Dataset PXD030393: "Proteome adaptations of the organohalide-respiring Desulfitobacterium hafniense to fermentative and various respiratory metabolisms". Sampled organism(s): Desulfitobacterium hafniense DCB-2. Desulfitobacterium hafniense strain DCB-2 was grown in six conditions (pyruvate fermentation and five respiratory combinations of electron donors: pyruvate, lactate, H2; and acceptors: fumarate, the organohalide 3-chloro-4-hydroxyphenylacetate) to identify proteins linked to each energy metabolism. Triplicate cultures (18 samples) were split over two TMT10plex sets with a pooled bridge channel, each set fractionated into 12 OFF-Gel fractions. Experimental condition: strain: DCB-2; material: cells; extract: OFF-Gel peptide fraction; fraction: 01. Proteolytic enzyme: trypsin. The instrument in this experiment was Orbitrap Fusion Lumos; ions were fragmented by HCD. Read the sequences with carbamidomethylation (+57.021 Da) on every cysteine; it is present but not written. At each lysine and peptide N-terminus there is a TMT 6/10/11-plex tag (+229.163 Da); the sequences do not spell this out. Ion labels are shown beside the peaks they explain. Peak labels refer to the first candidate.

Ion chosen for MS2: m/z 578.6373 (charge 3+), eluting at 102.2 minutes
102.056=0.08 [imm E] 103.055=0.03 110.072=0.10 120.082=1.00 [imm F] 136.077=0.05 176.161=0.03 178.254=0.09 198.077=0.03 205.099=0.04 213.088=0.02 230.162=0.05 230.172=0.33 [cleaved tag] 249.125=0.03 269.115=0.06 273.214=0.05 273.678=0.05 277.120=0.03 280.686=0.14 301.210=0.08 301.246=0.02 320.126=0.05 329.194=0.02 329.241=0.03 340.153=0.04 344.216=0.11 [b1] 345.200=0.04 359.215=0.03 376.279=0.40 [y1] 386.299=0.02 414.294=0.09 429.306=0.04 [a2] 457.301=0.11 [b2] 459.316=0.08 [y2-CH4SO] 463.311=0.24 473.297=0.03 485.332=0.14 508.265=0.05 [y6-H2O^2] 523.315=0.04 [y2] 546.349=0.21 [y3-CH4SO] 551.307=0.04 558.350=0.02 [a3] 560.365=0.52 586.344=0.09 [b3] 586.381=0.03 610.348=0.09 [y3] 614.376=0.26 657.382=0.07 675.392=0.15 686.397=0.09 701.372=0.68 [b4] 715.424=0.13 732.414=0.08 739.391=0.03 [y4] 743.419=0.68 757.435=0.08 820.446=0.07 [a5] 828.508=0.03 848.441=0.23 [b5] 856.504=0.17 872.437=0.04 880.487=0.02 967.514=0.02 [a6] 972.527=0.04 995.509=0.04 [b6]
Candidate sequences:
  NLEDFFESM(+15.99)K (99%)
Calculated monoisotopic mass: 1732.8748 Da
Error: +8.8 ppm
Cleavages seen: 9 of 9
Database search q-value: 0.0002
Protein: Abortive phage infection protein C-terminal domain-containing protein (Dhaf_2826, B8FXD1)
Observed mass: 1732.890 Da
Stretches of unproven order: none
Looks chimeric with: ALAEEIFGDPSK [z=3] - b2 414.294, y2 463.311, b3 485.332, y3 560.365, b4 614.376, y4 675.392, y5 732.414, b5 743.419, b6 856.504